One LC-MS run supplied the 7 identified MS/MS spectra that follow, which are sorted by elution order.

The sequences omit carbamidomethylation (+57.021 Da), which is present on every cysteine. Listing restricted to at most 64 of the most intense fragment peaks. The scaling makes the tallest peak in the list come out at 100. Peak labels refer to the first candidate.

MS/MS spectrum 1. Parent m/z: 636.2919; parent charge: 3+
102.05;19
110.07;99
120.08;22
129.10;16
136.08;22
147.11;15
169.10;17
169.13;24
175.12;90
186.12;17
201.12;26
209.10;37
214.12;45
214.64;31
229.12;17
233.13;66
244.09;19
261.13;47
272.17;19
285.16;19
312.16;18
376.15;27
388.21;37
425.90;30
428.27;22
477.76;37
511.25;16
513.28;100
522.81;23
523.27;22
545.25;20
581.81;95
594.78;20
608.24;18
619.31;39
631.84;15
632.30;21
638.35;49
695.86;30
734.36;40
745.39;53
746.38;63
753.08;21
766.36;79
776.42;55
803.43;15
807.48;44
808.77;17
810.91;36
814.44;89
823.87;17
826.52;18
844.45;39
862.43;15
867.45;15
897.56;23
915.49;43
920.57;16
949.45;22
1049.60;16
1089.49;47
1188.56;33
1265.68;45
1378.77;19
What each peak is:
ion	m/z
y1 +R	175.12
y9	1089.49
y9++	545.25
y10 +V	1188.56
y10++	594.78
y13++ +PM(+15.99)V	766.36
y13+++	511.25
y14++ +D	823.87
b2 +M(+15.99)L	261.13
y13-CH4SO++	734.36
b3-CH4SO	312.16
a2	233.13
imm. E	102.05
imm. H	110.07
imm. Y	136.08
Possible sequences:
1. M(+15.99)LDPM(+15.99)VVGEEHYEVAR [strong]
Intensity explained: 29% | Order not fixed by the main ion series: M1-L2, P4-V6, G8-A15
Another precursor seems to contribute: VNAIRPGVIETDLHASGGLPDRPR (4+, m/z 635.85): b2 214.12, y2 272.17, b3 285.16, y3 428.27, b8 807.48, b9 920.57, b10 1049.60, b12 1265.68, b13 1378.77

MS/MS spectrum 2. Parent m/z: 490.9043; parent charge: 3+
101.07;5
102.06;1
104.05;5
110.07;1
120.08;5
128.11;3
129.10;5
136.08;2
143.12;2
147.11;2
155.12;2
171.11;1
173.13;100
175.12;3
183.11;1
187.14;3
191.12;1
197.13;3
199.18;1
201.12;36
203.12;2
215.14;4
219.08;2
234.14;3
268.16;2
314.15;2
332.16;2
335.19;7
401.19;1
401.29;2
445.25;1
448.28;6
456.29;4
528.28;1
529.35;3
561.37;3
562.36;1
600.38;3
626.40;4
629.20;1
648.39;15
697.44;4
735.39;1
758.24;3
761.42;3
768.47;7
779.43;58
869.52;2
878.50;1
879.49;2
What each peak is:
ion	m/z
y1 +R	175.12
y3 +II	401.29
y4 +Q	529.35
y5 +A	600.38
b5	629.20
b6 +E	758.24
imm. Q	101.07
imm. E	102.06
imm. H	110.07
Possible sequences:
1. DHSCEELAQIIR [strong]
Intensity explained: 7% | Order not fixed by the main ion series: D1-E5
Another precursor seems to contribute: TVMSILTSK (2+, m/z 490.28): y1 147.11, b2 201.12, y2 234.14, b3 332.16, y3 335.19, y4 448.28, y6 648.39, y7 779.43, y8 878.50

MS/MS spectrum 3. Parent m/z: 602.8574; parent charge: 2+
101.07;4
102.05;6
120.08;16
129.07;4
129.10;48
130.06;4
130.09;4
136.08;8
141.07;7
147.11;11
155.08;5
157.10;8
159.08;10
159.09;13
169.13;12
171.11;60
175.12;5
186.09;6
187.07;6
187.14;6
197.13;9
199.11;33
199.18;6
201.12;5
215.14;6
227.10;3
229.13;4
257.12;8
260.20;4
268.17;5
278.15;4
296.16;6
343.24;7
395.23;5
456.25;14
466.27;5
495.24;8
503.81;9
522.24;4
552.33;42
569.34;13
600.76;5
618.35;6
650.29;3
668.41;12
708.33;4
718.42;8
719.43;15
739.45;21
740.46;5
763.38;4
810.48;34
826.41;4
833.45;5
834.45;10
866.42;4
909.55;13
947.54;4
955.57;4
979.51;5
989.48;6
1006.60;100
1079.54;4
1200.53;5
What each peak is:
ion	m/z
y1 +R	175.12
y4 +PSP	456.25
y5 +L	569.34
y6 +V	668.41
y7 +A	739.45
y8 +A	810.48
y9 +V	909.55
y10 +P	1006.60
y10++	503.81
y11++ +P	552.33
b2 +TP	199.11
b3 +P	296.16
b4 +V	395.23
b5 +A	466.27
b3-H2O	278.15
a2	171.11
a3	268.17
int. PV-CO	169.13
int. PV	197.13
Possible sequences:
1. TPPVAAVLPSPR [very strong]
Intensity explained: 55% | Order not fixed by the main ion series: P9-P11

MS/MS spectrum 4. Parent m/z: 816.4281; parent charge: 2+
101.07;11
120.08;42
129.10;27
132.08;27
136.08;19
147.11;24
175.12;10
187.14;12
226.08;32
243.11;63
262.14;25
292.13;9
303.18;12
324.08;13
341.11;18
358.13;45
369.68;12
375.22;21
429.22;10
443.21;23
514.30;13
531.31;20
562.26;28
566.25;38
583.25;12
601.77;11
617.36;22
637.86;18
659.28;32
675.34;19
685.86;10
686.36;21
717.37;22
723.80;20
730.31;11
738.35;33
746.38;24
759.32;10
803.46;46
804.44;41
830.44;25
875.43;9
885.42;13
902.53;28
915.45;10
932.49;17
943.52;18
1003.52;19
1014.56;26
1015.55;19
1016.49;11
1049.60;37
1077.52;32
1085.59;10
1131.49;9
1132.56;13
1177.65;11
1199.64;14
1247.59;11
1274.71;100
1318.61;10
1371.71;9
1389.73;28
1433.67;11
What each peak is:
ion	m/z
y1 +K	147.11
y7	617.36
y9 +SV	803.46
y10 +V	902.53
y11 +F	1049.60
y13 +GA	1177.65
y14 +P	1274.71
y14++	637.86
y15 +D	1389.73
b2 +NQ	243.11
b3 +D	358.13
b6 +PGA	583.25
b7 +F	730.31
y1-H2O	129.10
y15-H2O	1371.71
y15-H2O++	686.36
b2-NH3	226.08
b3-NH3	341.11
imm. Q	101.07
imm. F	120.08
Possible sequences:
1. NQDPGAFVSVSGGGVLK [strong]
Intensity explained: 43% | Order not fixed by the main ion series: N1-Q2, G5-A6, S9-V10, S11-L16
Another precursor seems to contribute: TLDRDHFMDADEAQSWGVIDK (3+, m/z 817.04): y2 262.14, y3 375.22, b6 738.35, b7 885.42, y8 932.49, y9 1003.52, b9 1131.49, y10 1132.56, y11 1247.59

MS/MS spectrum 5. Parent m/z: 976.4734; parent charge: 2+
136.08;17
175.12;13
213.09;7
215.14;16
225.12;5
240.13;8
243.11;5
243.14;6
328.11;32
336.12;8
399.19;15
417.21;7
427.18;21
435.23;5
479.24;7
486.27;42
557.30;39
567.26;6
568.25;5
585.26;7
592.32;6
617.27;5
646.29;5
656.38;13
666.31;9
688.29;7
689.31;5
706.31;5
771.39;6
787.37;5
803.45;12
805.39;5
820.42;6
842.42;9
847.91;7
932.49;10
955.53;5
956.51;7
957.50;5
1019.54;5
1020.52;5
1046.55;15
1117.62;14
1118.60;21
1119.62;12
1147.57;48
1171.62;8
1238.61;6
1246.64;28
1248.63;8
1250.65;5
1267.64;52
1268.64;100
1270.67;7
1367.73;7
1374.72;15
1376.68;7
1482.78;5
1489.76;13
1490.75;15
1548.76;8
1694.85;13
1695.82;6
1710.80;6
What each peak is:
ion	m/z
y1 +R	175.12
y4 +PVD	486.27
y5 +A	557.30
y6 +V	656.38
y7 +F	803.45
y8 +E	932.49
y9 +N	1046.55
y10 +T	1147.57
y11 +V	1246.64
y13 +GA	1374.72
y14 +D	1489.76
b2 +EI	243.14
b7	706.31
b8 +V	805.39
b2-H2O	225.12
b7-H2O	688.29
b8-H2O	787.37
a2	215.14
int. GYD	336.12
imm. Y	136.08
y14 isotope	1490.75
Possible sequences:
1. EIGYDGAVTNEFVAPVDR [very strong]
Intensity explained: 41% | Order not fixed by the main ion series: E1-I2, G3-Y4, G6-A7, P15-D17

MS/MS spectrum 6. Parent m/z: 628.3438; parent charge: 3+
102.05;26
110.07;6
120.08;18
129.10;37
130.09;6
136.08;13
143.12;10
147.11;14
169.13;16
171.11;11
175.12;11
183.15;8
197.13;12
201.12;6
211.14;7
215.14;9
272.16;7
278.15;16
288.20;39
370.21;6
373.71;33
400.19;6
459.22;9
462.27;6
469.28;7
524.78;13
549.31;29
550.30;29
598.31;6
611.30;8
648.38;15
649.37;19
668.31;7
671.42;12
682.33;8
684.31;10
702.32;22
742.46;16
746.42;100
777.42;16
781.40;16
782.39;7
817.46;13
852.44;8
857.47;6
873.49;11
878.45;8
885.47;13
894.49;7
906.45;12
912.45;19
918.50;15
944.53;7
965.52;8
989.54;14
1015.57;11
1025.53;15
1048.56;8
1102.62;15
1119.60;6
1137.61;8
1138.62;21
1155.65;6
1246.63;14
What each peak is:
ion	m/z
y1 +R	175.12
y2 +L	288.20
y4 +FD	550.30
y5 +V	649.37
y6 +P	746.42
y6++	373.71
y7 +A	817.46
y8 +T	918.50
y9 +A	989.54
y10 +L	1102.62
y16++	885.47
b2 +IG	171.11
b6	682.33
b7 +V	781.40
b8 +L	894.49
b9 +A	965.52
b11 +TA	1137.61
b10-H2O	1048.56
b10-H2O++	524.78
b11-H2O	1119.60
a2	143.12
int. PV-CO	169.13
int. PV	197.13
int. PVFD	459.22
int. PYNHV	611.30
imm. H	110.07
imm. F	120.08
imm. Y	136.08
Possible sequences:
1. IGPYNHVLATAPVFDLR [very strong]
Intensity explained: 52% | Order not fixed by the main ion series: P3-H6, F14-D15
Another precursor seems to contribute: GLYHGSSPLLLKPGSVEEVSAIMK (4+, m/z 628.84): y1 147.11, y2 278.15, y4 462.27, y5 549.31, y6 648.38, b7 702.32, y7 777.42, b9 912.45, b11 1138.62, y12 1246.63

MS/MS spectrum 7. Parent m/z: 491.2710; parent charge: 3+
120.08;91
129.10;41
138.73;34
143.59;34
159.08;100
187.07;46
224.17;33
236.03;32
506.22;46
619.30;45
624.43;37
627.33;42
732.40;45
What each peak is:
ion	m/z
y4	506.22
y5 +I	619.30
y6 +L	732.40
b2 +DA	187.07
b6	627.33
a2	159.08
Possible sequences:
1. DADLIVLLIDSER [strong]
Intensity explained: 52% | Order not fixed by the main ion series: D1-A2, D3-V6, D10-R13

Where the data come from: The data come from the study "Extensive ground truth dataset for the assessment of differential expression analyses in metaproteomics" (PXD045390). The protease here was trypsin. Spectra were acquired by HCD fragmentation; the instrument was Orbitrap Exploris 480.